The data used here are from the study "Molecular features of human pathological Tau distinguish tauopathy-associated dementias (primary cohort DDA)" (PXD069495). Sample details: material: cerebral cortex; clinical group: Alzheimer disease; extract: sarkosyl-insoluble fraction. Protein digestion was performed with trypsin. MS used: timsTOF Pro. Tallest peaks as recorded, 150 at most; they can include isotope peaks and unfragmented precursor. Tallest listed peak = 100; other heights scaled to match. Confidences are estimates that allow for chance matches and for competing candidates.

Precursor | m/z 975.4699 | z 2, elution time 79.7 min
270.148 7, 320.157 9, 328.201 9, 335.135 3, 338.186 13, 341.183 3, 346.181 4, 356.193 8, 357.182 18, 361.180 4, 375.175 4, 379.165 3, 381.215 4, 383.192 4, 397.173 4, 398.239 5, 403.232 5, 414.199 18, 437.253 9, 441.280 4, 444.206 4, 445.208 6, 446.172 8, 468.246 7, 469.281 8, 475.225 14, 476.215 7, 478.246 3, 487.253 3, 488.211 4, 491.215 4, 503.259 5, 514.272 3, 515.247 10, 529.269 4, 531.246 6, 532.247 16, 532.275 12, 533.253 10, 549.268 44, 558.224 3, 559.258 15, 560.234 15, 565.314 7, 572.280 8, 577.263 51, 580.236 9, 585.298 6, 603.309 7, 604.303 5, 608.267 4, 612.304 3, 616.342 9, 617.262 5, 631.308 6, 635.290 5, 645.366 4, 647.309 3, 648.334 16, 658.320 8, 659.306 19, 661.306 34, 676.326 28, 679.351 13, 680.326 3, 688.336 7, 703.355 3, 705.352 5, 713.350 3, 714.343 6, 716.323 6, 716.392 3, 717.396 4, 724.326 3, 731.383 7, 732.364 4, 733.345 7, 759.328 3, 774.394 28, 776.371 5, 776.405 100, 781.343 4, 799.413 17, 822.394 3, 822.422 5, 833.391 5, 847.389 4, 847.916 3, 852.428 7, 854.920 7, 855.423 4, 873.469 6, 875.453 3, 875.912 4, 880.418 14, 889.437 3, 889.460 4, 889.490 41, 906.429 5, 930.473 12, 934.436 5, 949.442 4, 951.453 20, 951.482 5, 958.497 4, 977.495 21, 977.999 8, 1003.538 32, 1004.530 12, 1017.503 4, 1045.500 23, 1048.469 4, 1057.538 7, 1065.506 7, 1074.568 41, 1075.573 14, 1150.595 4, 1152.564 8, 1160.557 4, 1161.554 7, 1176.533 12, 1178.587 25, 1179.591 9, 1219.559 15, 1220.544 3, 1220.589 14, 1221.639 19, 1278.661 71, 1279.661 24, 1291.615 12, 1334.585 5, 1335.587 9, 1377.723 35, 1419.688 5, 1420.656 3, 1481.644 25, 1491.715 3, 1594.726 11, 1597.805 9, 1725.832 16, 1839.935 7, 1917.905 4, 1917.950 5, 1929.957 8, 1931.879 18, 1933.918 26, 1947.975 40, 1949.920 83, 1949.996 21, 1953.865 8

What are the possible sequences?
AQGVLFDC(pam)DGVLWNGER
Est. probability: 99%

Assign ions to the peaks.
1949.920 = p, 661.306 = y5, 774.394 = y6, 1481.644 = y12, 1045.500 = y9, 1219.559 = y10, 475.225 = y4, 338.186 = b4-18, 930.473 = y8, 1176.533 = b11, 1594.726 = y13, 616.342 = b6, 469.281 = b5, 356.193 = b4, 731.383 = b7, 714.343 = b7-17, 873.469 = y7, 1334.585 = y11, 847.389 = y14^2+, 361.180 = y3, 441.280 = a5, 875.912 = y15^2+, 713.350 = b7-18

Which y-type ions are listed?
y3, y4, y5, y6, y7, y8, y9, y10, y11, y12, y13, y14 and y15.

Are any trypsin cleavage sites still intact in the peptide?
None.

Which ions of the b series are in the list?
b4, b5, b6, b7 and b11.

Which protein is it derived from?
Chronophin (PDXP, Q96GD0), residues 19 to 35.